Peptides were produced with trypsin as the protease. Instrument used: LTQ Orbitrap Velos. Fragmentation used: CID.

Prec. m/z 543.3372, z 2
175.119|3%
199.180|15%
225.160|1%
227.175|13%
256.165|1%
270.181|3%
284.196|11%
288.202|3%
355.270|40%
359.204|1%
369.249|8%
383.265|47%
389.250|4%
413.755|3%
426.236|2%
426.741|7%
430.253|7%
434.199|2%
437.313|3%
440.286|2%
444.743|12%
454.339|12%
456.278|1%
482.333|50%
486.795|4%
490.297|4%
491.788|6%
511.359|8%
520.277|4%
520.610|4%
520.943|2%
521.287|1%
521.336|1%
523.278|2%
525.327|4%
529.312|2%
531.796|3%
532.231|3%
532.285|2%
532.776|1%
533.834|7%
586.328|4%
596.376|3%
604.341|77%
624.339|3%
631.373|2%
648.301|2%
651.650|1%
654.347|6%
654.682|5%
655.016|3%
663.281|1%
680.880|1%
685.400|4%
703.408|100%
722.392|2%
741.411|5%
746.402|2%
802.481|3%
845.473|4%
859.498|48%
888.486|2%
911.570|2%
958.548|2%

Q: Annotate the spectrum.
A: [(175.12, "y1"), (199.18, "a2"), (227.18, "b2"), (256.17, "internal-GVV"), (270.18, "internal-LGV"), (284.20, "b3"), (288.20, "y2"), (355.27, "a4"), (369.25, "internal-LGVV"), (383.27, "b4"), (389.25, "y3"), (430.25, "y9^2"), (454.34, "a5"), (482.33, "b5"), (486.80, "y10^2"), (490.30, "y4"), (529.31, "y5-H2O"), (586.33, "y6-H2O"), (596.38, "b7"), (604.34, "y6"), (685.40, "y7-H2O"), (703.41, "y7"), (802.48, "y8"), (859.50, "y9")]

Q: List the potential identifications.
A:
#1 LLGVVGGTTLR, almost certain

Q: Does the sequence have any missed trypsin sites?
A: None present.

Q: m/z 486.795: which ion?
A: At m/z 486.795: y10^2, corresponding to the last 10 residues (LGVVGGTTLR), charge 2+.

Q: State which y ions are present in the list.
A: y1, y2, y3, y4, y6, y7, y8, y9 and y10.

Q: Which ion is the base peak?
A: The ion y7 accounts for m/z 703.408: the last 7 residues (VGGTTLR), charge 1+.